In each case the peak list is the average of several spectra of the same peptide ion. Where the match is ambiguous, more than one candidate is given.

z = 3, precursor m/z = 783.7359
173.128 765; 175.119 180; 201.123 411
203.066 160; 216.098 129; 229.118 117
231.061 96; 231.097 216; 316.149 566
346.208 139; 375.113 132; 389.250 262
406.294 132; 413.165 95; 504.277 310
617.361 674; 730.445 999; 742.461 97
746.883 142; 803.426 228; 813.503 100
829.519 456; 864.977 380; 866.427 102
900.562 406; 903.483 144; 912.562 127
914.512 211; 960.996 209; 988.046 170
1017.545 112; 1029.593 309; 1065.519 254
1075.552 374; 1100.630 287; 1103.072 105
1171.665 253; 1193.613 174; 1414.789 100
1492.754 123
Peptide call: GSN[Deamidated]DFVTNVDKAAEAVIIDTIR (confident, 99%)
Mods: deamidation on N3
Elemental formula: C101H165N27O37
Intensity explained: 63%
Protein: Nus factor SuhB (suhB, P0ADG4)
Position in protein: 35-56
Species: Escherichia coli
Stretches of unproven order: G1-S2, N3-D4, T7-V9, D10-K11, E14-A15, T20-I21
Peak annotations:
173.128	int VT-CO
175.119	y(1)
201.123	int VT
203.066	int SN[Deamidated]
216.098	int TN
229.118	int ID
231.061	int N[Deamidated]D
375.113	b(4)
389.250	y(3)
504.277	y(4)
617.361	y(5)
730.445	y(6)
829.519	y(7)
864.977	y(16)++
914.512	y(17)++
988.046	y(18)++
1029.593	y(9)
1100.630	y(10)
1103.072	y(20)++
1171.665	y(11)
1414.789	y(13)

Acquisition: The material is from Escherichia coli. Precursors were fragmented using HCD.